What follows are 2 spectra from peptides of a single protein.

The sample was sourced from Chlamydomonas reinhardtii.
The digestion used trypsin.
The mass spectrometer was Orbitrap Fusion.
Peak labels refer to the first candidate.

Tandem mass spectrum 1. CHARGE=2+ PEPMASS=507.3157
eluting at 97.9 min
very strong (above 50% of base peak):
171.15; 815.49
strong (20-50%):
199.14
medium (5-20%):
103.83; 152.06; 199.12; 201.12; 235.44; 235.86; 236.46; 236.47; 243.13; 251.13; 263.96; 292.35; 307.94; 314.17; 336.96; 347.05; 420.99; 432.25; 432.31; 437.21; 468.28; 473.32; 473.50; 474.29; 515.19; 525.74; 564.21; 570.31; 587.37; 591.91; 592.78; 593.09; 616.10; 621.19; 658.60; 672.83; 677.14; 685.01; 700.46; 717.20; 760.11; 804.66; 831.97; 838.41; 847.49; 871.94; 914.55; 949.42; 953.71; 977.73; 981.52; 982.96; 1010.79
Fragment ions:
| m/z | ion |
|---|---|
| 171.15 | a(2) |
| 199.14 | b(2) |
| 314.17 | b(3) |
| 474.29 | y(4) |
| 587.37 | y(5) |
| 700.46 | y(6) |
| 815.49 | y(7) |
| 914.55 | y(8) |
What it could be:
1) VVDILEVVK, probability 99%

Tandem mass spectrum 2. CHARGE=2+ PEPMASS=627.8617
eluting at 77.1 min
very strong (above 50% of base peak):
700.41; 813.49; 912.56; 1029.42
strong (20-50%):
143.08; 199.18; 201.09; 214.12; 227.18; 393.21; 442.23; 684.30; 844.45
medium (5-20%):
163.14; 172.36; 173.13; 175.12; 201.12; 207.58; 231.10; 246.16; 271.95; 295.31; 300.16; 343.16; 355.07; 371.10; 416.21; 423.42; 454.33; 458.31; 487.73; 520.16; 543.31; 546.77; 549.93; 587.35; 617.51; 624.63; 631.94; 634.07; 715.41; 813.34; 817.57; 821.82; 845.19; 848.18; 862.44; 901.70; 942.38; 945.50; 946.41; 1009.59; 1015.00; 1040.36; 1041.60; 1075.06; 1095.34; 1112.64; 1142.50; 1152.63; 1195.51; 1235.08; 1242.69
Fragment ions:
| m/z | ion |
|---|---|
| 143.08 | b(2) |
| 175.12 | y(1) |
| 214.12 | b(3) |
| 246.16 | y(2) |
| 300.16 | int. AEV |
| 343.16 | b(4) |
| 442.23 | b(5) |
| 458.31 | y(4) |
| 700.41 | y(7) |
| 813.49 | y(8) |
| 912.56 | y(9) |
| 1041.60 | y(10) |
| 1112.64 | y(11) |
What it could be:
1) AAAEVLAGNVLAR, probability 99%

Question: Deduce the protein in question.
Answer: Uncharacterized protein (CHLRE_12g490250v5, A0A2K3D256).

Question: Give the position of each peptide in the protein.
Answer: VVDILEVVK (124-132), AAAEVLAGNVLAR (290-302).

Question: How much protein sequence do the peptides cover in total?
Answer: 22 out of 1385 residues (2%).